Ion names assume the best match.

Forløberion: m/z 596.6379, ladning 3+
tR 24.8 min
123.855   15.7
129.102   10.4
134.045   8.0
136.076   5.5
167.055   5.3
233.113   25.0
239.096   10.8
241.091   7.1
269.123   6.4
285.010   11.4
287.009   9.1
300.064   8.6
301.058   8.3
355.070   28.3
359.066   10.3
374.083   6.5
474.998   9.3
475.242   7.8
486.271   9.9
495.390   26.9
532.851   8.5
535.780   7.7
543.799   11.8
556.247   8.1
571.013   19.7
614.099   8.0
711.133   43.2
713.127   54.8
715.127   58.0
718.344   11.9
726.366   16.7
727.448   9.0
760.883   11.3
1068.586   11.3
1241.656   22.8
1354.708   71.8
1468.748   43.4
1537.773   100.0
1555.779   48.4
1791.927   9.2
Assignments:
* 134.05 = y1
* 233.11 = y2
* 486.27 = b4
* 727.45 = b6
* 543.80 = b10^2
* 1354.71 = b13
* 1468.75 = b14
* 1555.78 = b15
* 1068.59 = b10-H2O
* 726.37 = b14-NH3^2
* 1537.77 = b15-H2O
* 269.12 = int. PGN
Call: LTDRIKANSSPGNNSVD
ID confidence: fairly high, 90%
Modified residues: none | Formula: C72H122N24O29 | Monoisotopic mass: 1786.8810 Da | Share of listed intensity explained: 45% | Bond coverage: 7 of 16 | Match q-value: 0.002 | From protein: Guanylate-binding protein 2 (GBP2, P32456) | Position in protein: 148-164 | Species: Homo sapiens | Precursor neutral mass: 1786.892 Da

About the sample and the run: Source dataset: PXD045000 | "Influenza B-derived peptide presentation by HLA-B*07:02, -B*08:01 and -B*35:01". The biological material was derived from Homo sapiens. Sample details: strain: C1R.B*35:01; material: B-lymphoblastoid cells; genotype: transfected with HLA-B*35:01; treatment: uninfected; extract: HLA class I peptides immunopurified with W6/32 antibody; fraction: pool 8. No protease digestion was performed before the peptides were measured. Which instrument? Q Exactive.